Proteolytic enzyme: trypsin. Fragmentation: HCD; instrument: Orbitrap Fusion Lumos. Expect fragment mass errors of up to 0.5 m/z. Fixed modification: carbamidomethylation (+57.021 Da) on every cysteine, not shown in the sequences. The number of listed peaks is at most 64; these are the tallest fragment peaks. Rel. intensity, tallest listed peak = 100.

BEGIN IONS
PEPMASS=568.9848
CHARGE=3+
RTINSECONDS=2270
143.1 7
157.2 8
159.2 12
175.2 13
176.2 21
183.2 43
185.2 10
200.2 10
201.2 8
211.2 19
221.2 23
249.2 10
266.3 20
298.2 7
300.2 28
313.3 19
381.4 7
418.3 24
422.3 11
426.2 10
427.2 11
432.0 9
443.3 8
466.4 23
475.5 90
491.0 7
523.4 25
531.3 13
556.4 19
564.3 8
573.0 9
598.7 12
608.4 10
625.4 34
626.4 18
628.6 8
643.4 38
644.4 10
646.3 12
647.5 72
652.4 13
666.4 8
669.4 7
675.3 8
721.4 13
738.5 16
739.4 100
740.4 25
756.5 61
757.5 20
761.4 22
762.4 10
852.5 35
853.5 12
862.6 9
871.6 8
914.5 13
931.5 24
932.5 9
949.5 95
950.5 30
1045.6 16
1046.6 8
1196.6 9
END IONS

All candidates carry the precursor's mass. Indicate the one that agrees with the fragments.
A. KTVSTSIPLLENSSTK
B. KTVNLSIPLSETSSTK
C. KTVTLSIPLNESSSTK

Which one? B, KTVNLSIPLSETSSTK. Matched b and y ions per candidate: 3 for A, 15 for B and 5 for C.

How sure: 99%
Matched peaks:
y4	422.3
b4	443.3
y9-H2O 2+	466.4
y9 2+	475.5
y5 or y10-NH3 2+	523.4
b5	556.4
b6-H2O	625.4
b6	643.4
b6 isotope	644.4
y6	652.4
y7-H2O	721.4
y14 2+ or b7-H2O	738.5
y7	739.4
y7 isotope	740.4
b7	756.5
b7 isotope	757.5
y8	852.5
y9-H2O	931.5
y9-H2O isotope	932.5
y9	949.5
y9 isotope	950.5
y10-NH3	1045.6
y10-NH3 isotope	1046.6